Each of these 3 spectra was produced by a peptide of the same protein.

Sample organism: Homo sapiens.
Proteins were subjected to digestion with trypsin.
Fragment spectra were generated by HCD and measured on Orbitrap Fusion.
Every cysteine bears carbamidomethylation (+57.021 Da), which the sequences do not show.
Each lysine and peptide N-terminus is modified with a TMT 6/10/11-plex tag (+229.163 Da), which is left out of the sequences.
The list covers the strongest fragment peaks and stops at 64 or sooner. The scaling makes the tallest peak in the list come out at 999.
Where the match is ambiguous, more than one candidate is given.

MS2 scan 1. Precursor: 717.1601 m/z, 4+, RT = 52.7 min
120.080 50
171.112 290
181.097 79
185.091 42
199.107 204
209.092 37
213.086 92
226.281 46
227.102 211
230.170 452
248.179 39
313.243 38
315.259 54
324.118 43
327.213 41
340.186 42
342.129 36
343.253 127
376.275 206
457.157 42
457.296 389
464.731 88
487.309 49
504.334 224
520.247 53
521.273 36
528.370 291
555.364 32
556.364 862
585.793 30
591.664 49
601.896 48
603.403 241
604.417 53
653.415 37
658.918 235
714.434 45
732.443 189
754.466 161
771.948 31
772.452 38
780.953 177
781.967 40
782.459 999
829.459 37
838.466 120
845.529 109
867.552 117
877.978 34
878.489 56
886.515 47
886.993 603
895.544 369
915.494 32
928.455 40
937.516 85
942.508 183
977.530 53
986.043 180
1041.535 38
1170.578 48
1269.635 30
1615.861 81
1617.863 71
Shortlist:
1. INVPELPTPDEDNKLEVQK | 99%
Annotation:
120.080 50 unassigned
171.112 290 int PT-CO
181.097 79 int PT-H2O
185.091 42 int PD-CO
199.107 204 int PT
209.092 37 int PE-H2O
213.086 92 int PD
226.281 46 unassigned
227.102 211 int PE
230.170 452 cleaved tag
248.179 39 unassigned
313.243 38 unassigned
315.259 54 a1
324.118 43 int PDE-H2O
327.213 41 unassigned
340.186 42 int PEL
342.129 36 int PDE
343.253 127 b1
376.275 206 y1
457.157 42 int PDED
457.296 389 b2
464.731 88 unassigned
487.309 49 y2-NH3
504.334 224 y2
520.247 53 unassigned
521.273 36 unassigned
528.370 291 a3
555.364 32 unassigned
556.364 862 b3
585.793 30 unassigned
591.664 49 y11^3+
601.896 48 y6^2+
603.403 241 y3
604.417 53 unassigned
653.415 37 b4
658.918 235 y7^2+
714.434 45 y4-H2O
732.443 189 y4
754.466 161 a5
771.948 31 y9-H2O^2+
772.452 38 y9-H2O^2+ isotope
780.953 177 y9^2+
781.967 40 unassigned
782.459 999 b5
829.459 37 y10-H2O^2+
838.466 120 y10^2+
845.529 109 y5
867.552 117 a6
877.978 34 unassigned
878.489 56 unassigned
886.515 47 unassigned
886.993 603 y11^2+
895.544 369 b6
915.494 32 unassigned
928.455 40 int PDEDNK
937.516 85 y12^2+
942.508 183 unassigned
977.530 53 y13-NH3^2+
986.043 180 y13^2+
1041.535 38 unassigned
1170.578 48 unassigned
1269.635 30 unassigned
1615.861 81 unassigned
1617.863 71 unassigned

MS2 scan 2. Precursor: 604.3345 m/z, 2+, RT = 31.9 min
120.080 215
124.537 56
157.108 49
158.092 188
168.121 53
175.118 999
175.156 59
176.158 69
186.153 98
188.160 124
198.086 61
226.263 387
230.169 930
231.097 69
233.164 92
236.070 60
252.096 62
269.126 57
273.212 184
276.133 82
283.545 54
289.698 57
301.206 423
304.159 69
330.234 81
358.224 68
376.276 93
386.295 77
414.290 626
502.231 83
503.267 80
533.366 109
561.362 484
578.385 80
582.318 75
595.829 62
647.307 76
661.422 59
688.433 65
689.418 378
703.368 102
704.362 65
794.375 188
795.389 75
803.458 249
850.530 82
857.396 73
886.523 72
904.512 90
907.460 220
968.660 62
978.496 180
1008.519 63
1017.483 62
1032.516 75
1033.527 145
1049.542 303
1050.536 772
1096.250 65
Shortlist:
1. ALFQNTER | 99%
Annotation:
120.080 215 imm(F)
124.537 56 unassigned
157.108 49 y1-H2O
158.092 188 y1-NH3
168.121 53 unassigned
175.118 999 y1
175.156 59 unassigned
176.158 69 unassigned
186.153 98 unassigned
188.160 124 unassigned
198.086 61 unassigned
226.263 387 unassigned
230.169 930 cleaved tag
231.097 69 int TE
233.164 92 unassigned
236.070 60 unassigned
252.096 62 unassigned
269.126 57 unassigned
273.212 184 a1
276.133 82 int FQ
283.545 54 unassigned
289.698 57 unassigned
301.206 423 b1
304.159 69 y2
330.234 81 unassigned
358.224 68 unassigned
376.276 93 unassigned
386.295 77 a2
414.290 626 b2
502.231 83 y4-NH3
503.267 80 unassigned
533.366 109 a3
561.362 484 b3
578.385 80 unassigned
582.318 75 unassigned
595.829 62 unassigned
647.307 76 y5
661.422 59 a4
688.433 65 unassigned
689.418 378 b4
703.368 102 unassigned
704.362 65 unassigned
794.375 188 y6
795.389 75 unassigned
803.458 249 b5
850.530 82 unassigned
857.396 73 unassigned
886.523 72 unassigned
904.512 90 b6
907.460 220 y7
968.660 62 unassigned
978.496 180 unassigned
1008.519 63 unassigned
1017.483 62 unassigned
1032.516 75 unassigned
1033.527 145 unassigned
1049.542 303 unassigned
1050.536 772 unassigned
1096.250 65 unassigned

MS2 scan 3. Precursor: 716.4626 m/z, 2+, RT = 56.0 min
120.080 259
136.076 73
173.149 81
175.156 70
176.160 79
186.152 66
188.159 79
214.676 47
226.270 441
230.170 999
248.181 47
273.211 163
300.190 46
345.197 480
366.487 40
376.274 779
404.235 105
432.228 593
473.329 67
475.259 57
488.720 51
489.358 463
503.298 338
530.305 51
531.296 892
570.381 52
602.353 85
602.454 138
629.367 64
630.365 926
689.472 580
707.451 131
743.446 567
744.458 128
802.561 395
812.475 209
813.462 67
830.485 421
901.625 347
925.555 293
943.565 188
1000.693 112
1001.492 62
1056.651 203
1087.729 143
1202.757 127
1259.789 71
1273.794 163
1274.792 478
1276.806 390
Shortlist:
1. DSVVLSLLK | 99%
Annotation:
120.080 259 unassigned
136.076 73 unassigned
173.149 81 unassigned
175.156 70 unassigned
176.160 79 unassigned
186.152 66 unassigned
188.159 79 unassigned
214.676 47 unassigned
226.270 441 unassigned
230.170 999 cleaved tag
248.181 47 unassigned
273.211 163 unassigned
300.190 46 int VLS
345.197 480 b1
366.487 40 unassigned
376.274 779 y1
404.235 105 a2
432.228 593 b2
473.329 67 unassigned
475.259 57 unassigned
488.720 51 unassigned
489.358 463 y2
503.298 338 a3
530.305 51 unassigned
531.296 892 b3
570.381 52 unassigned
602.353 85 unassigned
602.454 138 unassigned
629.367 64 unassigned
630.365 926 b4
689.472 580 y4
707.451 131 parent-H2O^2+
743.446 567 b5
744.458 128 unassigned
802.561 395 y5
812.475 209 b6-H2O
813.462 67 unassigned
830.485 421 b6
901.625 347 y6
925.555 293 b7-H2O
943.565 188 b7
1000.693 112 y7
1001.492 62 unassigned
1056.651 203 b8
1087.729 143 y8
1202.757 127 unassigned
1259.789 71 unassigned
1273.794 163 unassigned
1274.792 478 unassigned
1276.806 390 unassigned

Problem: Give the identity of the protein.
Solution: Centromere/kinetochore protein zw10 homolog (ZW10, O43264).

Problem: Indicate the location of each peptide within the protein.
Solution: DSVVLSLLK (102-110), INVPELPTPDEDNKLEVQK (431-449), ALFQNTER (763-770).

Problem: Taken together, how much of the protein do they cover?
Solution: 36 of 779 residues; coverage 5%.